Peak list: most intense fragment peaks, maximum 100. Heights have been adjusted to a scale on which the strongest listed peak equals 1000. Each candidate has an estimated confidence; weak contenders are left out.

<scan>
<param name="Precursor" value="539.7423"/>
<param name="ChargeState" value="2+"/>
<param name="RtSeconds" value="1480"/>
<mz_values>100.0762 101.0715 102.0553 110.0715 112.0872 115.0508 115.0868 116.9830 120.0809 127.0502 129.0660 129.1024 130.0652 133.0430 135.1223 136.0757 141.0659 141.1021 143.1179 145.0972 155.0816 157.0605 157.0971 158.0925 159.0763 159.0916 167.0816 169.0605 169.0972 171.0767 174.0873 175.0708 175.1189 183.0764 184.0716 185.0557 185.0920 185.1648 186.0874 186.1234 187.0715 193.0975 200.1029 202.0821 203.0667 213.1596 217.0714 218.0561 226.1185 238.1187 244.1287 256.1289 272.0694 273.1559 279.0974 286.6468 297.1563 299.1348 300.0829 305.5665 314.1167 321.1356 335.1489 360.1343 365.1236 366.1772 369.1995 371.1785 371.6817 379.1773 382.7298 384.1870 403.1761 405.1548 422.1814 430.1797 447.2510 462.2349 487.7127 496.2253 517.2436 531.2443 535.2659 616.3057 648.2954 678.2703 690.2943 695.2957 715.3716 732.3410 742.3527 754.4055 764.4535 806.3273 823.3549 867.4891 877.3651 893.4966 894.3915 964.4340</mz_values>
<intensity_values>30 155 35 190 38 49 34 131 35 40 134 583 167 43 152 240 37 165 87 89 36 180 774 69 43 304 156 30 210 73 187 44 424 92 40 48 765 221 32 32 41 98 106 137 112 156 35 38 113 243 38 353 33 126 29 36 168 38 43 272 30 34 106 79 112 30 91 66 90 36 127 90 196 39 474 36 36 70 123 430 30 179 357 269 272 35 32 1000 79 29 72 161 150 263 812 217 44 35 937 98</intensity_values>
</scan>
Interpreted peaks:
175.12: y1
335.15: y2
422.18: y3
535.27: y4
695.30: y5
823.35: y6
894.39: y7
496.23: y8 2+
185.09: b2
256.13: b3
384.19: b4
158.09: y1-NH3
405.15: y3-NH3
678.27: y5-NH3
806.33: y6-NH3
403.18: y6-H2O 2+
877.37: y7-NH3
487.71: y8-NH3 2+
167.08: b2-H2O
238.12: b3-H2O
366.18: b4-H2O
157.10: a2
141.10: int PA-CO
169.10: int PA
200.10: int AQ
297.16: int PAQ
360.13: int AQC[Carbamidomethyl]
101.07: immonium Q
112.09: immonium R-NH3
133.04: immonium C(cam)
Leading candidate: SPAQC[Carbamidomethyl]LSC[Carbamidomethyl]R, 0.99
Modified residues: carbamidomethylation on C5 and carbamidomethylation on C8
Monoisotopic mass: 1077.4695 Da
Mass error: +0.5 ppm
Matched intensity: 55%
Bonds covered: 8 of 8
Protein match: Proprotein convertase subtilisin/kexin type 6 (Pcsk6, F6XJP7)
Protein's organism: Mus musculus
Precursor neutral mass: 1077.470 Da
Order not fixed by the main ion series: none

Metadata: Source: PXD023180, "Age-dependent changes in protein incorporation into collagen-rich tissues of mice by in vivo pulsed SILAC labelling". The sample was prepared from Mus musculus. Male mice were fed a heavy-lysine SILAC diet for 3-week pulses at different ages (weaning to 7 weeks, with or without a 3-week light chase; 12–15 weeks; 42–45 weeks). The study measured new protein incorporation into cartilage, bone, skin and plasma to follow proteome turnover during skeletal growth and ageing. Recorded for this sample: treatment: pulsed SILAC heavy lysine diet. Proteins were cut into peptides with trypsin. Ion dissociation was performed by HCD.